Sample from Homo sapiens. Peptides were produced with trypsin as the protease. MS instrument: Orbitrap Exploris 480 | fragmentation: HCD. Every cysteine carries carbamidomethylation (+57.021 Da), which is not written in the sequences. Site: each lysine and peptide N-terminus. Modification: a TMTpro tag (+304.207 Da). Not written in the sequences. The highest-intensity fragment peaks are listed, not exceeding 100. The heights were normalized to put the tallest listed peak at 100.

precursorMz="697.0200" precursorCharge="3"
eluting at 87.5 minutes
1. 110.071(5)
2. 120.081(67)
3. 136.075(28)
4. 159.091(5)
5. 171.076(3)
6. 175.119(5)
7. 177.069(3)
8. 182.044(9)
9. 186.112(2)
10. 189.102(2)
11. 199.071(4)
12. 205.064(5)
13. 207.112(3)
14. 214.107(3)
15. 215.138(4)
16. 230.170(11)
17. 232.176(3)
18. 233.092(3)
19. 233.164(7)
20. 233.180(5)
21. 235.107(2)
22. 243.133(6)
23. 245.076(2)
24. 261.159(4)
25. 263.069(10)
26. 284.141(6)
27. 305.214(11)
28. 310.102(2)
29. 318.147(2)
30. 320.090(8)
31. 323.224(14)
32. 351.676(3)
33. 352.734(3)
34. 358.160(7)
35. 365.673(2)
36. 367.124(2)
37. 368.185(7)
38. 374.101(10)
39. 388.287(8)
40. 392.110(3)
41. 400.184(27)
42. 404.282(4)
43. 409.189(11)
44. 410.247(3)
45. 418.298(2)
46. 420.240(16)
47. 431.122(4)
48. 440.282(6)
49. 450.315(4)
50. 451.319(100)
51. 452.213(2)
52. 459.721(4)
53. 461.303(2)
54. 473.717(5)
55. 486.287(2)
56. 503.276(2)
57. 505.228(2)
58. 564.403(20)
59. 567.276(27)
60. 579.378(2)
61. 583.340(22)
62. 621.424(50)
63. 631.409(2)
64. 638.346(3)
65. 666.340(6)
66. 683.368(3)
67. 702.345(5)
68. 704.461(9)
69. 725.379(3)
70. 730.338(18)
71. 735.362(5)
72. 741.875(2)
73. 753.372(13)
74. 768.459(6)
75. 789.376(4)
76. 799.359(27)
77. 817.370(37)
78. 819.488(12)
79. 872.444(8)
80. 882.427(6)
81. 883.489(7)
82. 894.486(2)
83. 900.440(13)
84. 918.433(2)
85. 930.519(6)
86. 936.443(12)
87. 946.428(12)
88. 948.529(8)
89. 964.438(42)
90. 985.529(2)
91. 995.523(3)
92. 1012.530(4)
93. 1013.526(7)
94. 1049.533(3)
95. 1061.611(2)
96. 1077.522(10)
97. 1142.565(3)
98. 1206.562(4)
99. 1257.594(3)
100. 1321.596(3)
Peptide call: DM(+15.99)YSFLEDM(+15.99)GLK - 0.99
Modifications: oxidation on M2 and oxidation on M9
Calculated mass: 2088.0405 Da
Explained intensity: 73%
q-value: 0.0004
From protein: Alpha-2-macroglobulin (A2M, P01023)
Taxon: Homo sapiens
Measured neutral mass: 2088.038 Da
Annotation: 451.319 -> y(1) | 120.081 -> immonium F | 621.424 -> y(3) | 964.438 -> b(5) | 817.370 -> b(4) | 136.075 -> immonium Y | 799.359 -> b(4)-H2O | 567.276 -> b(2) | 564.403 -> y(2) | 730.338 -> b(3) | 420.240 -> b(1) | 900.440 -> b(5)-CH4SO | 753.372 -> y(10)-NH3^2 | 946.428 -> b(5)-H2O | 819.488 -> y(5)-CH4SO | 936.443 -> a(5) | 305.214 -> intact tag | 263.069 -> int DM(+15.99) | 1077.522 -> b(6) | 374.101 -> int EDM(+15.99)-H2O | 704.461 -> y(4)-CH4SO | 948.529 -> y(6)-CH4SO | 320.090 -> int DM(+15.99)G | 883.489 -> y(5) | 358.160 -> int LED | 1013.526 -> b(6)-CH4SO | 233.164 -> int FL-CO | 768.459 -> y(4) | 666.340 -> b(3)-CH4SO | 243.133 -> int LE | 702.345 -> a(3) | 205.064 -> int M(+15.99)G | 1206.562 -> b(7) | 215.138 -> int LE-CO | 1012.530 -> y(6) | 789.376 -> a(4) | 261.159 -> int FL | 1142.565 -> b(7)-CH4SO | 1257.594 -> b(8)-CH4SO | 207.112 -> int SF-CO | 392.110 -> int EDM(+15.99) | 177.069 -> int M(+15.99)G-CO | 1321.596 -> b(8) | 1049.533 -> a(6) | 503.276 -> b(2)-CH4SO | 505.228 -> int FLED | 245.076 -> int ED | 318.147 -> int M(+15.99)GL | 235.107 -> int SF | 1061.611 -> y(7)-CH4SO